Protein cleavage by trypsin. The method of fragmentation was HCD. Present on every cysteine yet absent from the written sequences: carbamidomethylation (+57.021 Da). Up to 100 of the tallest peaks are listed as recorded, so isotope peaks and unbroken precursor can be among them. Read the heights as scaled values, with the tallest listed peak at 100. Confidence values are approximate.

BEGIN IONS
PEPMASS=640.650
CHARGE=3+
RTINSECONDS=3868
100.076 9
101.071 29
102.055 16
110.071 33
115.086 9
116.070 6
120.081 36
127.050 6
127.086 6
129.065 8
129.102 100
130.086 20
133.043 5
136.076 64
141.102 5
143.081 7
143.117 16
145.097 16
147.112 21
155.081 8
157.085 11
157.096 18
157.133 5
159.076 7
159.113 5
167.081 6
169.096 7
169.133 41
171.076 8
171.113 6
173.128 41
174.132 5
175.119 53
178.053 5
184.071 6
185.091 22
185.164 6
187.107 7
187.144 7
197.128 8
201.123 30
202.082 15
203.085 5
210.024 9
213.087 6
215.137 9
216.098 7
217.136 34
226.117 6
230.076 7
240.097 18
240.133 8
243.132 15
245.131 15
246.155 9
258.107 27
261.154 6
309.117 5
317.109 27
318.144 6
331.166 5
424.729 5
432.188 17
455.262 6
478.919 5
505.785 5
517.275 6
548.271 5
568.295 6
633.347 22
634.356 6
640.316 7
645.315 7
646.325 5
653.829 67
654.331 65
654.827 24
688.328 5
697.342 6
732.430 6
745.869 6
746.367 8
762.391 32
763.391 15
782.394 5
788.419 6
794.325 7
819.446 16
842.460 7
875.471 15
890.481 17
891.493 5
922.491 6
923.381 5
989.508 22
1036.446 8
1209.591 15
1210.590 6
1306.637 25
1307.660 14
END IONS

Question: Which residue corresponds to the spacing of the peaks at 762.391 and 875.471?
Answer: The spacing of 113.080 matches leucine or isoleucine (L/I), whose residue mass is 113.084.

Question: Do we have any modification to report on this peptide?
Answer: No modifications to list.

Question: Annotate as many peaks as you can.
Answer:
  101.071 Q immonium
  102.055 E immonium
  136.076 Y immonium
  173.128 a2
  174.132 a2 isotope
  175.119 y1
  201.123 b2
  317.109 internal SND
  318.144 internal PGY
  432.188 internal PGYN
  633.347 y5
  645.315 y11-NH3++
  653.829 y11++
  654.331 y11++ isotope
  654.827 y11++ 2nd isotope
  688.328 y12-H2O++
  697.342 y12++
  745.869 y13++
  746.367 y13++ isotope
  762.391 y6
  763.391 y6 isotope
  875.471 y7
  989.508 y8
  1209.591 y10
  1210.590 y10 isotope
  1306.637 y11

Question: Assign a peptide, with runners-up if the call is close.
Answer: ISNDPSPGYNIEQMAKR
Estimated confidence: 99%
Close rivals: n/a